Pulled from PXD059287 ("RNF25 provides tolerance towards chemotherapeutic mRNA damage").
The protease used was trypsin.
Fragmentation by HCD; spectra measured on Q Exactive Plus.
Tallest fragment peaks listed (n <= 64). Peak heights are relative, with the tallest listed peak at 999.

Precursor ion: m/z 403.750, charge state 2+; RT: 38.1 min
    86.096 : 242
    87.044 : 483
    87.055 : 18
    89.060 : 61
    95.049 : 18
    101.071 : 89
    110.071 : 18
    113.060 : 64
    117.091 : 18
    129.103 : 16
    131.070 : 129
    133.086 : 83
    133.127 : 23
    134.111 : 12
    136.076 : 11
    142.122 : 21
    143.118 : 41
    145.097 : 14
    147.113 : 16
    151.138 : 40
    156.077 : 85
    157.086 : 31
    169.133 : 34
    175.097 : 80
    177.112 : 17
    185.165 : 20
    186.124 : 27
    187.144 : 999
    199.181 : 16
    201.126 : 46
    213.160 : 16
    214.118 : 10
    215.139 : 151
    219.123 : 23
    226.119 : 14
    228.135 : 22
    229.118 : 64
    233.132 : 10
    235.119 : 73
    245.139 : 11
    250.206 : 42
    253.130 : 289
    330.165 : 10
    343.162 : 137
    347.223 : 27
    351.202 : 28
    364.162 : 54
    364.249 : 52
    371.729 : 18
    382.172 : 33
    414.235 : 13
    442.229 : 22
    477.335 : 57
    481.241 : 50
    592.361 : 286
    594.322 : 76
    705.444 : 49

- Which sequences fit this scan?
  TLDINVK(+4.03) 0.99

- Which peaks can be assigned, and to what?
  151.138 y1+ | 250.206 y2+ | 364.249 y3+ | 477.335 y4+ | 592.361 y5+ | 705.444 y6+ | 215.139 b2+ | 330.165 b3+ | 133.127 y1-H2O+ | 134.111 y1-NH3+ | 347.223 y3-NH3+ | 187.144 a2+ | 186.124 internal NV-CO | 214.118 internal NV | 228.135 internal IN | 229.118 internal LD | 343.162 internal DIN | 442.229 internal DINV | 86.096 Imm-L/I | 87.055 Imm-N

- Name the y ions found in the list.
  y1, y2, y3, y4, y5 and y6.

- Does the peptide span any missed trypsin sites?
  None.

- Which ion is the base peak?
  For m/z 187.144, the assignment is a2+: the first 2 residues (TL), charge 1+, minus CO.